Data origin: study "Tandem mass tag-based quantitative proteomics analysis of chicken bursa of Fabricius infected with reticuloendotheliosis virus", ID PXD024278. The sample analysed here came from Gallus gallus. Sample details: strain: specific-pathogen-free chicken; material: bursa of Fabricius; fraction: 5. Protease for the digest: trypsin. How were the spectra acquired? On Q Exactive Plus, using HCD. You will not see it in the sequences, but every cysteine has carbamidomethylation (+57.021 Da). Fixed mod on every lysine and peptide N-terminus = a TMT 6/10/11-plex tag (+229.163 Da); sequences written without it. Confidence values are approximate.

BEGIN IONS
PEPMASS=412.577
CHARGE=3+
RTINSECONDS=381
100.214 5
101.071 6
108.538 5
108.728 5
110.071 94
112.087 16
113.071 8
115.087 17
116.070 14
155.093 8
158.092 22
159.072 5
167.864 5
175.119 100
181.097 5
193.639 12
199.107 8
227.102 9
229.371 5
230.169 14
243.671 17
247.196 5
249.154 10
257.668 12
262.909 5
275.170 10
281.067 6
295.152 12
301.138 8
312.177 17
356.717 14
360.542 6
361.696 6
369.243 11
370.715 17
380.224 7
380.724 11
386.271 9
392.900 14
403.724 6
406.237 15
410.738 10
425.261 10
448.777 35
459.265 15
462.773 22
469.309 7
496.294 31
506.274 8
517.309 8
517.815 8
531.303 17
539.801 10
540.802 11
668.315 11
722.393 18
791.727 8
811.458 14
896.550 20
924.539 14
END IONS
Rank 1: RQPEAIHR, probability 0.99
PTMs: only the fixed ones
Calculated mass: 1234.7097 Da
Bond coverage: 6 of 7
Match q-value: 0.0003
Protein match: Nucleoporin 205 (NUP205, E1BV83)
Species: Gallus gallus
Residues the ladder does not order: P3-E4
Interpreted peaks: {"Q immonium": 101.071, "H immonium": 110.071, "R-NH3 immonium": 112.087, "y1-NH3": 158.092, "y1": 175.119, "b1²⁺": 193.639, "int. PE-CO": 199.107, "int. PE": 227.102, "whole tag": 230.169, "b2-NH3²⁺": 249.154, "b2²⁺": 257.668, "y2-NH3": 295.152, "y2": 312.177, "y6²⁺": 361.696, "b4²⁺": 370.715, "b1": 386.271, "b5²⁺": 406.237, "y3": 425.261, "b6²⁺": 462.773, "y4": 496.294, "b7²⁺": 531.303, "y6": 722.393, "b5": 811.458, "a6": 896.550, "b6": 924.539}